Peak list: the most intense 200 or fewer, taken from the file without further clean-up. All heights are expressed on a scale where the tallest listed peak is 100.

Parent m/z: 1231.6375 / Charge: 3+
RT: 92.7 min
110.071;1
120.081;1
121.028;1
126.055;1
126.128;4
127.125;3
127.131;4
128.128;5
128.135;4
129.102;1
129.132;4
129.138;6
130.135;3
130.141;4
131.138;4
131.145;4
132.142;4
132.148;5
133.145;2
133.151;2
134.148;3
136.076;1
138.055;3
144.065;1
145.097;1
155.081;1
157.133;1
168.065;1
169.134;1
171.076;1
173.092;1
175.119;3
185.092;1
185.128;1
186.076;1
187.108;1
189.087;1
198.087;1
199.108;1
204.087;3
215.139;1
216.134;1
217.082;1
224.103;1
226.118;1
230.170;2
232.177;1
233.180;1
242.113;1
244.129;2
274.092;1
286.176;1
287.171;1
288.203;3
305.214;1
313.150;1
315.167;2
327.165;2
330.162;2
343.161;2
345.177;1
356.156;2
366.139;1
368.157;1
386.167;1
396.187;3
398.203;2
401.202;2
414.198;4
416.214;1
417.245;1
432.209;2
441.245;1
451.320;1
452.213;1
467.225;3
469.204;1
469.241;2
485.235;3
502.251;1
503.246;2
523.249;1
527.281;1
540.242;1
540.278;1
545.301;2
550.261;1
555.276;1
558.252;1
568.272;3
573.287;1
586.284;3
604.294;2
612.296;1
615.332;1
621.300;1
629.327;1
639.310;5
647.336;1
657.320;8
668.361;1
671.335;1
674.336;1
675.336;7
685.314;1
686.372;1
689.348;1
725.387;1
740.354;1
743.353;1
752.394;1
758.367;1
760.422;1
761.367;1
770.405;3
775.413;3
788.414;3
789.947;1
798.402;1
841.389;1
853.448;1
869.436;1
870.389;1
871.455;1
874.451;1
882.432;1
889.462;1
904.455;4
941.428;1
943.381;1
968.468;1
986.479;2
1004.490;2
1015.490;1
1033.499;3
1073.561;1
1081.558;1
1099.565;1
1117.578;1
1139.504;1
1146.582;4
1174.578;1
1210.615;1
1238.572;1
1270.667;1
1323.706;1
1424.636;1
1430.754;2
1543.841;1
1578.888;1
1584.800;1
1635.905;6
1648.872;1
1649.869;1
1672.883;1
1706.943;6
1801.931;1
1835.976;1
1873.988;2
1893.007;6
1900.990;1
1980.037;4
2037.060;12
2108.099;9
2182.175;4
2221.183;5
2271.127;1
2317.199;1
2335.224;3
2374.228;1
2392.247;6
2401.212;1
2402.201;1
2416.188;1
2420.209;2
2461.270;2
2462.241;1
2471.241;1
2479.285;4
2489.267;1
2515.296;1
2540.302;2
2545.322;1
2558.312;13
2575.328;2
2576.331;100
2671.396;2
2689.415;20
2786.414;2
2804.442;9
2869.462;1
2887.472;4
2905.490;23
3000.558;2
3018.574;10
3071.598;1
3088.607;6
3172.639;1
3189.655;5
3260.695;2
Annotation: 175.119 [y1]; 288.203 [y2]; 417.245 [y3]; 545.301 [y4]; 775.413 [y6]; 904.455 [y7]; 1033.499 [y8]; 1146.582 [y9]; 1578.888 [y10]; 789.947 [y10^2]; 1635.905 [y11]; 1706.943 [y12]; 1835.976 [y13]; 1893.007 [y14]; 1980.037 [y15]; 2037.060 [y16]; 2108.099 [y17]; 2221.183 [y18]; 2335.224 [y19]; 2392.247 [y20]; 2479.285 [y21]; 2576.331 [y22]; 2689.415 [y23]; 2804.442 [y24]; 2905.490 [y25]; 3018.574 [y26]; 244.129 [b3]; 432.209 [b5]; 503.246 [b6]; 604.294 [b7]; 675.336 [b8]; 788.414 [b9]; 889.462 [b10]; 1004.490 [b11]; 1117.578 [b12]; 330.162 [y5-NH3^2]; 1015.490 [y8-H2O]; 2317.199 [y19-H2O]; 2374.228 [y20-H2O]; 2461.270 [y21-H2O]; 2462.241 [y21-NH3]; 2558.312 [y22-H2O]; 2671.396 [y23-H2O]; 2786.414 [y24-H2O]; 2887.472 [y25-H2O]; 3071.598 [y27-H2O]; 3172.639 [y28-H2O]; 1672.883 [y30-H2O^2]; 226.118 [b3-H2O]; 313.150 [b4-H2O]; 414.198 [b5-H2O]; 485.235 [b6-H2O]; 586.284 [b7-H2O]; 657.320 [b8-H2O]; 770.405 [b9-H2O]; 871.455 [b10-H2O]; 986.479 [b11-H2O]; 1099.565 [b12-H2O]; 3000.558 [b29-NH3]; 216.134 [a3]; 647.336 [a8]; 760.422 [a9]; 145.097 [internal-TA-CO]; 155.081 [internal-TA-H2O]; 157.133 [internal-AI-CO]; 171.076 [internal-ST-H2O]; 173.092 [internal-TA]; 185.092 [internal-PS]; 185.128 [internal-AI]; 187.108 [internal-VS]; 189.087 [internal-ST]; 215.139 [internal-IT]; 217.082 [internal-TD]; 224.103 [internal-PSG-H2O]; 242.113 [internal-PSG]; 286.176 [internal-TAI]; 345.177 [internal-GVST]; 356.156 [internal-PSGN]; 401.202 [internal-AITD]; 469.241 [internal-PSGNL]; 540.278 [internal-PSGNLA]; 305.214 [intact tag]; 126.128 [reporter ion]; 127.125 [reporter ion]; 127.131 [reporter ion]; 128.128 [reporter ion]; 128.135 [reporter ion]; 129.132 [reporter ion]; 129.138 [reporter ion]; 130.135 [reporter ion]; 130.141 [reporter ion]; 131.138 [reporter ion]; 131.145 [reporter ion]; 132.142 [reporter ion]; 132.148 [reporter ion]; 133.145 [reporter ion]; 133.151 [reporter ion]; 134.148 [reporter ion]
Likeliest peptide: SGVSTATAITDIPSGNLAGSGEAGK(+304.21)LEEVMQELR (99%)
Molecular formula: C149[13C]7H263N41[15N]2O57S; Theoretical neutral mass: 3691.8899 Da; Error: +0.2 ppm; Matched intensity: 79%; Backbone bonds with an ion: 29 of 33; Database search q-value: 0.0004; Source protein: Coronin (Coro1b, G3V940); Species: Rattus norvegicus; Neutral mass: 3691.891 Da; Stretches of unproven order: S1-V3, S4-T5, V29-M30

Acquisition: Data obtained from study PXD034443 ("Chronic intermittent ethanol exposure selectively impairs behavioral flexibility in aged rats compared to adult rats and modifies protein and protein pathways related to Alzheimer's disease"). Species: Rattus norvegicus. Conditions of this sample: material: hippocampus; time: young adult (8 weeks old at start); tmt mix: ethanol gavage and water gavage rats; fraction: 17. The protease used was trypsin. Measurements were performed with Q Exactive HF as the instrument.